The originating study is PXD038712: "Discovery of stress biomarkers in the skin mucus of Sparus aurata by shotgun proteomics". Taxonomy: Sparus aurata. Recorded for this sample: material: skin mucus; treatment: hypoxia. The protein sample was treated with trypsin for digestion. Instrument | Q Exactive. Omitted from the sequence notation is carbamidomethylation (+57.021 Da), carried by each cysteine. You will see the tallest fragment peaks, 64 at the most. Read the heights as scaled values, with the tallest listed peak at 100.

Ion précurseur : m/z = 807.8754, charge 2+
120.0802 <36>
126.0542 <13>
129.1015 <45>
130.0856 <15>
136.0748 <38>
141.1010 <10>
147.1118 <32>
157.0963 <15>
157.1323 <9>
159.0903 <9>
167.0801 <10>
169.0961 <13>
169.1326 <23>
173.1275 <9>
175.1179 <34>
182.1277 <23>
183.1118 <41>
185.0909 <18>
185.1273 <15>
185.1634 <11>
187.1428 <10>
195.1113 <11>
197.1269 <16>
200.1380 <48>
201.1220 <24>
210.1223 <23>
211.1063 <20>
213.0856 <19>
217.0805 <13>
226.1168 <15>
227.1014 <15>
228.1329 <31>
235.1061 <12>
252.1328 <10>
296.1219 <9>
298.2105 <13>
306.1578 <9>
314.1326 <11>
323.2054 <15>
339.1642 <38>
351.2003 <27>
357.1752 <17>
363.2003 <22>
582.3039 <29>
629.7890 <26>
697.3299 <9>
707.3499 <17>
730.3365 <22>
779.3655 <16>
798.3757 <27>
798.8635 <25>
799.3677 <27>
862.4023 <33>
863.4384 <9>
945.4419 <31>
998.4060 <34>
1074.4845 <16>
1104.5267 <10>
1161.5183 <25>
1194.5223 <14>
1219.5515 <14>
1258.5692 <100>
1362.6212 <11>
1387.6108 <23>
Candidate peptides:
1) QVEPSEFTDYIMR | 99%
Monoisotopic mass: 1613.7396 Da | Intensity explained: 53% | Bonds covered: 10 of 12 | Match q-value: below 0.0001 | Protein match: peptidylprolyl isomerase (FKBP9, A0A671TH76) | Measured neutral mass: 1613.736 Da
Ion assignments:
y10 1258.5692
a2 200.1380
imm(Y) 136.0748
b3-H2O 339.1642
imm(F) 120.0802
y1 175.1179
b2 228.1329
y7 945.4419
y4 582.3039
precursor-H2O++ 13C 799.3677
y6 798.3757
y10++ 629.7890
precursor-H2O++ 798.8635
y9 1161.5183
b2-H2O 210.1223
y11 1387.6108
b2-NH3 211.1063
int(PS) 185.0909
b3 357.1752
y8 1074.4845
int(EP) 227.1014
int(PS-CO) 157.0963
int(SE) 217.0805
int(EPS) 314.1326
int(PS-H2O) 167.0801
int(EPS-H2O) 296.1219
y2 306.1578
y5 697.3299